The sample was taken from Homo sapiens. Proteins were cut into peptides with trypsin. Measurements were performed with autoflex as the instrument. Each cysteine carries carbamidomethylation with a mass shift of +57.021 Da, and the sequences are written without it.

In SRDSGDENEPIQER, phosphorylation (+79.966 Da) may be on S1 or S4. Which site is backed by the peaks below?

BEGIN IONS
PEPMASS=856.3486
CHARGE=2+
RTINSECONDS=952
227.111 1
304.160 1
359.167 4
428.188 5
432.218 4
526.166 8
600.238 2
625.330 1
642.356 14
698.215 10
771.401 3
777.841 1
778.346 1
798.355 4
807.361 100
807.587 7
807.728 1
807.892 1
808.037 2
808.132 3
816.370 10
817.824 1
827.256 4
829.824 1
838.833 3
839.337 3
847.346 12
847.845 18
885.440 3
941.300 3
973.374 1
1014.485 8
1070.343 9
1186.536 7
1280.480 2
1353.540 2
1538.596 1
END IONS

The modification is located at S4, i.e. SRDS[+79.9663]GDENEPIQER. b(3)+ at 359.167 and y(11)+ at 1353.540 can be matched with the modification on S4, but not with it on S1.

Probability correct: 0.99
Fragment annotation:
y(2)+ 304.160
y(3)+ 432.218
y(5)+ 642.356
y(6)+ 771.401
y(7)+ 885.440
y(8)+ 1014.485
y(10)+ 1186.536
y(11)+ 1353.540
b(3)+ 359.167
b(4)+ 526.166
b(6)+ 698.215
b(7)+ 827.256
b(8)+ 941.300
b(9)+ 1070.343
b(11)+ 1280.480
y(5)-NH3+ 625.330
b(2)-NH3+ 227.111
b(4)-H3PO4+ 428.188
b(6)-H3PO4+ 600.238
precursor-H3PO4++ 807.361
precursor-H2O++ 847.346
precursor-H2O++ isotope 847.845